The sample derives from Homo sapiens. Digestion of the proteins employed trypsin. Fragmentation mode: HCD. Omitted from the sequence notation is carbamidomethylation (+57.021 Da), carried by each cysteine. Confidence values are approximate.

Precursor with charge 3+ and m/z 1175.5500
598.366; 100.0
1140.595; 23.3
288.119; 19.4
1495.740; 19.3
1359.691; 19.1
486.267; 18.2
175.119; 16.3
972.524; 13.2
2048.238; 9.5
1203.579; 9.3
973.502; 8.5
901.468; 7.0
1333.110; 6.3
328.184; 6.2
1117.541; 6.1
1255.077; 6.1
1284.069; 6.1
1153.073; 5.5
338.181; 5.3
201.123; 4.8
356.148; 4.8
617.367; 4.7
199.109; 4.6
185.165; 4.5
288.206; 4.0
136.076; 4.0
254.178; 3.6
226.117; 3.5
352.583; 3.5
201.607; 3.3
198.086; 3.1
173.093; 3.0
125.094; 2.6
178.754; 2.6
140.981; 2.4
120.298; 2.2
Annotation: 173.093 b2+, 175.119 y1+, 201.123 internal-IS, 288.119 b3+, 338.181 internal-HLS, 598.366 y5+, 901.468 y8+, 973.502 y18++, 1140.595 y11+, 1495.740 y14+
Best match: TADISQ[+0.9840]MLVCTADGDIHLSPEEPAASTDPNIVR (confidence 50%); else TADISQMLVCTADGDIHLSPEEPAASTDPNIVR picked at isotope +1 (confidence 40%)
Deamidation and a 13C precursor both add about 1 Da.
Species: Homo sapiens
Observed mass: 3523.628 Da